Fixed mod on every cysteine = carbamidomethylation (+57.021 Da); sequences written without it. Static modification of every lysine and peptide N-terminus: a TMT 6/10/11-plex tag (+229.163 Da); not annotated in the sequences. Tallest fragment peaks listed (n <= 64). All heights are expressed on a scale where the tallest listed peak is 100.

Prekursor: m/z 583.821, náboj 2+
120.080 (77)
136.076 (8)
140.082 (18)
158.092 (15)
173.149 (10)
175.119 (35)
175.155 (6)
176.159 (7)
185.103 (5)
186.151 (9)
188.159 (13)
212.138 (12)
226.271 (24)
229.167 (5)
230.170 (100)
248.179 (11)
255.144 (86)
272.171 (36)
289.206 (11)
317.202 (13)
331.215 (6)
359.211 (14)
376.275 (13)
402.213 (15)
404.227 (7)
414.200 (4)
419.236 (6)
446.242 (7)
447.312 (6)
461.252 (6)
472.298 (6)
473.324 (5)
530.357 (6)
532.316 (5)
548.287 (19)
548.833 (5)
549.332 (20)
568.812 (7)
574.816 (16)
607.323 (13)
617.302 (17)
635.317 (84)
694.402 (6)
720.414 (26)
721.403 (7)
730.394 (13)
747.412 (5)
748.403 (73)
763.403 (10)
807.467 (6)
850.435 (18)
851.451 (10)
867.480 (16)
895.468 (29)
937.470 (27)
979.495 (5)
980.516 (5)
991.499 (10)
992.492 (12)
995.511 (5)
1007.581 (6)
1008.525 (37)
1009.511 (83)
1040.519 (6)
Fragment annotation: Imm-F at 120.080; y1-NH3 at 158.092; y1 at 175.119; whole tag at 230.170; y2-NH3 at 255.144; y2 at 272.171; a1 at 289.206; b1 at 317.202; y3-NH3 at 402.213; b2 at 404.227; y3 at 419.236; b3 at 461.252; y4 at 532.316; b4 at 548.287; prec-H2O 2+ at 574.816; a5 at 607.323; b5-H2O at 617.302; b5 at 635.317; b6-H2O at 730.394; b6 at 748.403; y7 at 763.403; y8 at 850.435; b7 at 895.468
Possible sequences:
  SSGSSLFPR	0.99
Explained intensity: 59%; Measured neutral mass: 1165.627 Da; Stretches of unproven order: none

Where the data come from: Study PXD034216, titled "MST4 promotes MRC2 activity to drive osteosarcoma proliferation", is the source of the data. Species: Homo sapiens. Proteins were subjected to digestion with trypsin. For these measurements the instrument was Orbitrap Fusion and fragmentation was done by HCD.